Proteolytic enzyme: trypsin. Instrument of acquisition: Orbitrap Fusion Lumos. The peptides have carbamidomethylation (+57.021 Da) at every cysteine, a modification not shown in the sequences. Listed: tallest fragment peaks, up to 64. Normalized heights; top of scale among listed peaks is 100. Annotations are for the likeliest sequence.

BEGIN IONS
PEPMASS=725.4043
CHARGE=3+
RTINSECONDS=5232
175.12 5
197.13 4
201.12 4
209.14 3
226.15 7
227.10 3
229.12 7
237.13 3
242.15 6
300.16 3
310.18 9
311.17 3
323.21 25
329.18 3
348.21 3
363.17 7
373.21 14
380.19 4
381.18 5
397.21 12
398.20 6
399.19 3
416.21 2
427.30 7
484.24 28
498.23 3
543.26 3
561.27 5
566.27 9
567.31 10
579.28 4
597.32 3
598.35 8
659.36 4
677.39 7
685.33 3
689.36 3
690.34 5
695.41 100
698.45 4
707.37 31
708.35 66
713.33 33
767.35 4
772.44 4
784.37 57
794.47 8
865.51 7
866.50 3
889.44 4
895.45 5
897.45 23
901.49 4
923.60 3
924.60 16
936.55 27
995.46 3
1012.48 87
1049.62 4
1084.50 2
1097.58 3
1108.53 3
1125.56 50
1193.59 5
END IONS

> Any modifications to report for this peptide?
No reportable modification.

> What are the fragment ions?
373.21	y3 +PEK
598.35	y5 +PK
695.41	y6 +P
348.21	y6^2+
794.47	y7 +V
865.51	y8 +A
936.55	y9 +A
237.13	b2 +HV
566.27	b5 +NTN
713.33	b6 +F
784.37	b7 +A
897.45	b8 +I
1012.48	b9 +D
1125.56	b10 +L
901.49	b17^2+
242.15	y4-H2O^2+
677.39	y6-H2O
767.35	b7-NH3
995.46	b9-NH3
498.23	b9-NH3^2+
1108.53	b10-NH3
209.14	a2
197.13	int VP
201.12	int ID-CO
226.15	int PK
227.10	int PE
229.12	int ID
300.16	int AID
323.21	int PPK
363.17	int TNF

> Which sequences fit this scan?
- HVNTNFAIDLIAAVPPKPEK (near certain, 99%)